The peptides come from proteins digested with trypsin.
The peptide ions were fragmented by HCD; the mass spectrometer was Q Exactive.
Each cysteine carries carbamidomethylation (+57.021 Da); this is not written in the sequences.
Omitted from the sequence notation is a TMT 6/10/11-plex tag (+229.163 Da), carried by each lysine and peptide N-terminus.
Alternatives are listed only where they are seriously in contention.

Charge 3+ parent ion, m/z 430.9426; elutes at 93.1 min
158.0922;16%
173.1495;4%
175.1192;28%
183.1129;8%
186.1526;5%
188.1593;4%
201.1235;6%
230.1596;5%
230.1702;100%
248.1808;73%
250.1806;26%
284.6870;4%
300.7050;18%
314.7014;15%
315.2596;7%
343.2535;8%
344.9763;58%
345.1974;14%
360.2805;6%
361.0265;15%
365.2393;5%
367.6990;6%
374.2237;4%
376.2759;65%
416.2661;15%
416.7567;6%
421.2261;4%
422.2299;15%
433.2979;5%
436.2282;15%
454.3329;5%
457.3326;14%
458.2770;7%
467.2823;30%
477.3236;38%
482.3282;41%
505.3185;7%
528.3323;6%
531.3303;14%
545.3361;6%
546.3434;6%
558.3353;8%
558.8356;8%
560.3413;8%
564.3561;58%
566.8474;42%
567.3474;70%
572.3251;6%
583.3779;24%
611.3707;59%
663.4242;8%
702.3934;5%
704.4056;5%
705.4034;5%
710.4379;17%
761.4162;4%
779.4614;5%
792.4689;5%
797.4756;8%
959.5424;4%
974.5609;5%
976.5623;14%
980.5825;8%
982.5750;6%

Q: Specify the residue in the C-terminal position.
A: K (lysine).

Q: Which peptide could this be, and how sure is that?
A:
1. LREVSTK (confident)

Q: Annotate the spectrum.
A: y1 +K 376.2759, y2 +T 477.3236, y3 +S 564.3561, y4 +V 663.4242, y5 +E 792.4689, b1 +L 343.2535, b2^2+ +R 250.1806, b3^2+ +E 314.7014, b6^2+ +VST 458.2770, y2-18^2+ 230.1596, y3-18 546.3434, b2-17 482.3282, b3-17 611.3707, b4-17 710.4379, b5-17 797.4756, a1 315.2596, tag ion 230.1702

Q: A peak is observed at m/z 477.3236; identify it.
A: That peak, m/z 477.3236, is y2: the last 2 residues (TK), charge 1+.

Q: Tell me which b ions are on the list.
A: b1, b2, b3 and b6.